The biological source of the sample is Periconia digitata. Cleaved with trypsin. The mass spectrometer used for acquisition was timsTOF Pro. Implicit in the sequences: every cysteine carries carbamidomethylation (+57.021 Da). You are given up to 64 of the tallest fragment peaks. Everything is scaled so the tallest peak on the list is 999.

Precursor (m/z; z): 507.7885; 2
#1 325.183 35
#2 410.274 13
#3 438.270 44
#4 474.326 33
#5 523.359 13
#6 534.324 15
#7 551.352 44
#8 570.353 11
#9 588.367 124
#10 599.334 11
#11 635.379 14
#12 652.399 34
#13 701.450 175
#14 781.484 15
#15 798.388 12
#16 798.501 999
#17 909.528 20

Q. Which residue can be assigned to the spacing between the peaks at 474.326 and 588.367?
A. The residue mass of asparagine (N) is 114.043, which matches the gap of 114.041.

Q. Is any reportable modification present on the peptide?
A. No modification to report.

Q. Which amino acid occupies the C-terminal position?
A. K, that is, lysine.

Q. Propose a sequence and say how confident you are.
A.
  SEPLNLLTK 0.99

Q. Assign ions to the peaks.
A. 798.501 = y7; 701.450 = y6; 588.367 = y5; 438.270 = internal PLNL; 551.352 = internal PLNLL; 652.399 = internal PLNLLT; 474.326 = y4; 909.528 = y8-H2O; 781.484 = y7-NH3; 570.353 = y5-H2O

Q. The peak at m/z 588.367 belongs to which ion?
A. mz=588.367; ion=y5; description=the last 5 residues (NLLTK), charge 1+